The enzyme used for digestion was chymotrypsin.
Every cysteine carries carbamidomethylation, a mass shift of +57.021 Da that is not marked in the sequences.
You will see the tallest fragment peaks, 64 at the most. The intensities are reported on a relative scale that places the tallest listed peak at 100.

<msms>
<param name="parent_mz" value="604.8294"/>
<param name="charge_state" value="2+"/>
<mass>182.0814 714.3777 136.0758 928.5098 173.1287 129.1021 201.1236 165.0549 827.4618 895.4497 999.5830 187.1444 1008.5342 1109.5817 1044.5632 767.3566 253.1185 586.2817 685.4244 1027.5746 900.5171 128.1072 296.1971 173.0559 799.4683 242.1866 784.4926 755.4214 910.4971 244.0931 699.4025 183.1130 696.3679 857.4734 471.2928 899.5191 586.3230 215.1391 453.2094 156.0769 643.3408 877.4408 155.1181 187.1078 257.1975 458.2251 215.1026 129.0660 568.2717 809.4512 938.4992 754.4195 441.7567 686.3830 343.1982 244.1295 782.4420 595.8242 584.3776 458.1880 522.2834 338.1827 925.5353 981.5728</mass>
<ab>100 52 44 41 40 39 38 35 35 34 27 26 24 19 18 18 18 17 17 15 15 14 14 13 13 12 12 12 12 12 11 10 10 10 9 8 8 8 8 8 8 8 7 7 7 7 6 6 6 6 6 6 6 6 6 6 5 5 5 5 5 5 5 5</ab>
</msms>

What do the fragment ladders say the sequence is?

The precursor's neutral mass is 1207.644 Da, given m/z 604.8294 and charge 2+.

In the y series, reading runs from the C-terminus and begins at water plus a proton (19.018):
y1 182.0814: +163.0636 = Y
y2 253.1185: +71.0371 = A
y 767.3566: +514.2381 = a stretch of undetermined residues
y 895.4497: +128.0931 = K
y 1008.5342: +113.0845 = L/I
y 1109.5817: +101.0475 = T
Final y -> MH+: 99.07 = V

b series, N-terminal end first, starting from the mass of a proton (1.007):
b2 201.1236: +200.1163 = a gap that could be L/I + S, or T + V
b 685.4244: +484.3008 = a stretch of undetermined residues
b 784.4926: +99.0682 = V
b 899.5191: +115.0265 = D
b 1027.5746: +128.0555 = a gap that could be Q, or A + G
Last b ion to MH+ minus water: 163.07 = Y

The complement of y 767.3566 lies 243.12 from b 685.4244: a gap that could be D + K, or R + S
The complement of y 253.1185 lies 57.02 from b 899.5191: G

What the steps support is VTLK<243.12>VDGAY; they leave the rest open. L is written for L/I.

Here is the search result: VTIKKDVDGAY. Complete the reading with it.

243.12 = KD (calculated 243.122)
Its calculated mass is 1207.645 Da, and the precursor gives 1207.644.

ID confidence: secure, 99%
Explained peaks: internal GA 129.0660, Y immonium 136.0758, internal DG 173.0559, a2 173.1287, y1 182.0814, b2-H2O 183.1130, internal DV-CO 187.1078, internal TI-CO 187.1444, b2 201.1236, internal DV 215.1026, internal TI 215.1391, internal IK 242.1866, internal DGA 244.0931, internal KD 244.1295, y2 253.1185, internal KK 257.1975, b3-H2O 296.1971, internal KDV 343.1982, internal KDVD 458.2251, internal KKDV 471.2928, precursor-H2O++ 595.8242, b6 685.4244, y7 767.3566, b7 784.4926, y8-H2O 877.4408, y8 895.4497, b8 899.5191, a10 999.5830, y9 1008.5342, b10 1027.5746, y10 1109.5817